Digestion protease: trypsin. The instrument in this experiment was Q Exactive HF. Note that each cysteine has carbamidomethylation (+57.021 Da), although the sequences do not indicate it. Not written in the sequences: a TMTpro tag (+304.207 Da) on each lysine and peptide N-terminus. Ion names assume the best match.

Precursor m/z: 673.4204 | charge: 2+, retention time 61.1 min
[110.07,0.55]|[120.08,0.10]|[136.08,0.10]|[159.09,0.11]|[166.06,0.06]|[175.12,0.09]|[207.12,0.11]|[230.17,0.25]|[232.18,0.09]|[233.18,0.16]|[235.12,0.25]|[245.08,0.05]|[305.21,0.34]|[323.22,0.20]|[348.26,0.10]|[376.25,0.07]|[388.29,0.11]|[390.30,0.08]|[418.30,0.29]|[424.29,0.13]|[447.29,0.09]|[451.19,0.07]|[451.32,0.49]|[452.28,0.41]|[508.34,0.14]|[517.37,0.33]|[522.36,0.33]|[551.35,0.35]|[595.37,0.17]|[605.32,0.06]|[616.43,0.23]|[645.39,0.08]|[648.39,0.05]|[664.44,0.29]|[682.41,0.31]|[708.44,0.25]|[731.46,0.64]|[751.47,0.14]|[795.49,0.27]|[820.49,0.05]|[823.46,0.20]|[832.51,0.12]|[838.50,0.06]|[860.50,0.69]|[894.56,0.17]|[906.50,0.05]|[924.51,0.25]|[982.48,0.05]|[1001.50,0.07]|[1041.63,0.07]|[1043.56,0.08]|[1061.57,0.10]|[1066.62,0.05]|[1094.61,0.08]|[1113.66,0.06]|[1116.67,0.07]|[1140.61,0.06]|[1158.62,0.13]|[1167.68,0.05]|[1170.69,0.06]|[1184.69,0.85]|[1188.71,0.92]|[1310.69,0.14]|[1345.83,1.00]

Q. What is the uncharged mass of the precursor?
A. 1344.826 Da = 2 × (m/z − 1.00728).

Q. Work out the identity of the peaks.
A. y1 +K at 451.32, y2 +G at 508.34, y3 +S at 595.37, y4 +S at 682.41, y5 +L at 795.49, y6 +V at 894.56, b1 +F at 452.28, b2 +V at 551.35, b3 +L at 664.44, b4 +S at 751.47, b5 +S at 838.50, b5-H2O at 820.49, a1 at 424.29, p at 1345.83, Imm-F at 120.08, cleaved tag at 305.21

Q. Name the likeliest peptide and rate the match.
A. FVLSSGK
P(correct): 0.99
Alternative assignments: none

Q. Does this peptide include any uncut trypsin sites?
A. None were missed.

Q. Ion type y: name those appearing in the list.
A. y1, y2, y3, y4, y5 and y6.